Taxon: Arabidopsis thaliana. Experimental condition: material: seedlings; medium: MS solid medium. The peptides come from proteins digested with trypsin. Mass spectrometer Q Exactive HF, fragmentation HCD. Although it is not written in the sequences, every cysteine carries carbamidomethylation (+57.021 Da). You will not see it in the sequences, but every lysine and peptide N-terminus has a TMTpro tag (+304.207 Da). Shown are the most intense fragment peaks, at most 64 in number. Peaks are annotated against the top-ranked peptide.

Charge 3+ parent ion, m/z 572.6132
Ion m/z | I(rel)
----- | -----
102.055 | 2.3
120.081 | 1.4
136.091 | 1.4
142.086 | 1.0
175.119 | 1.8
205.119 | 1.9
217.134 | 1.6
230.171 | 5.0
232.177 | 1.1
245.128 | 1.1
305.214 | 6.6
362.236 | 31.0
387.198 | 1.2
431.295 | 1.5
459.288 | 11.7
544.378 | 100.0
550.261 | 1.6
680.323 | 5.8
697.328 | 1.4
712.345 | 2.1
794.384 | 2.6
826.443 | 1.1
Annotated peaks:
y1: 175.119
y3: 387.198
y4: 550.261
y5: 697.328
y6: 794.384
b3: 680.323
E immonium: 102.055
F immonium: 120.081
whole tag: 305.214
Best hit: MEDLEPFYPDR
P(correct): 0.90
Calculated mass: 1714.8197 Da; Mass error: -1.1 ppm; Matched intensity: 13%; Cleavages seen: 6 of 10; Order not shown by the fragments: M1-D3, L4-E5, P9-D10